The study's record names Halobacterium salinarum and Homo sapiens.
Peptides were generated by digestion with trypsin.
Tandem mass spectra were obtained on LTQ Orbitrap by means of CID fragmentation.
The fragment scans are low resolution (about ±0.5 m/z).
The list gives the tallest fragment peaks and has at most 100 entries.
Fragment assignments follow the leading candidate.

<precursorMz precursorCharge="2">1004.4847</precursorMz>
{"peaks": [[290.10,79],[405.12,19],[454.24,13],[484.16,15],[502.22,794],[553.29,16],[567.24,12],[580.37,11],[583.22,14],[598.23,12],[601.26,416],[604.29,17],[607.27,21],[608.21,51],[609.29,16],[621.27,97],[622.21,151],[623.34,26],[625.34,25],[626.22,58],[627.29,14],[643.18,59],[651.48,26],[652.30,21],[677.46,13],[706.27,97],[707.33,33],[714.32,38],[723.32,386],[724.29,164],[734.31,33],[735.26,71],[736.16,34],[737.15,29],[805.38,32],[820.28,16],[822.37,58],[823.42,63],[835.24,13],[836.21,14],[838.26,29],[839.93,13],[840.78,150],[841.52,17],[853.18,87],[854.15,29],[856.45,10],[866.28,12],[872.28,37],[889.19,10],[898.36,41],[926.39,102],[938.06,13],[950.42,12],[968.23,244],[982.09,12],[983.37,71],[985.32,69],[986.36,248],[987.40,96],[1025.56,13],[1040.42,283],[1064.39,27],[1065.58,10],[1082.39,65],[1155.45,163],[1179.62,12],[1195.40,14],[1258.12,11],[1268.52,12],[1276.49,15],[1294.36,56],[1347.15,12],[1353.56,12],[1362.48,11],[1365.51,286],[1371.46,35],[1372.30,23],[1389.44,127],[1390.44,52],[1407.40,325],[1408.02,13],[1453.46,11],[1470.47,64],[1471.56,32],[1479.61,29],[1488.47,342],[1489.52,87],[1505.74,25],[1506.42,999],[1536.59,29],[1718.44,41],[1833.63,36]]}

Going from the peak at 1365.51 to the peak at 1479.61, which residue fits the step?
With a residue mass of 114.04, asparagine (N) matches the gap of 114.10.

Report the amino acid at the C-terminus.
Arginine [R].

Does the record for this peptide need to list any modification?
No, there is none to report.

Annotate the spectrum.
290.10 y2+ +DR
502.22 y4+ +PD
601.26 y5+ +V
714.32 y6+ +I
926.39 y8+ +PD
983.37 y9+ +G
1040.42 y10+ +G
1155.45 y11+ +D
1365.51 y13+ +PI
1479.61 y14+ +N
1536.59 y15+ +G
840.78 y17++ +GS
898.36 y18++ +D
643.18 b7+
853.18 b9+ +PI
968.23 b10+ +D
1082.39 b12+ +GG
1294.36 b14+ +PD
1407.40 b15+ +I
1506.42 b16+ +V
1833.63 b19+ +PDD
625.34 b7-H2O+
626.22 b7-NH3+
723.32 b8-NH3+
1064.39 b12-H2O+
1389.44 b15-H2O+
1488.47 b16-H2O+
627.29 b7-NH3+ isotope
724.29 b8-NH3+ isotope
854.15 b9+ isotope
1065.58 b12-H2O+ isotope
1489.52 b16-H2O+ isotope

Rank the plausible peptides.
VLDGSGNPIDGGPDIVPDDR
Chance of being right: 99%

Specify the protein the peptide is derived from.
A-type ATP synthase subunit B (atpB, Q9HNE4, Halobacterium salinarum), residues 87 to 106.

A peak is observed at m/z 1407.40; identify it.
m/z 1407.40: b15+, the first 15 residues (VLDGSGNPIDGGPDI), charge 1+.

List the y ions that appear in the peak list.
y2, y4, y5, y6, y8, y9, y10, y11, y13, y14, y15, y17 and y18.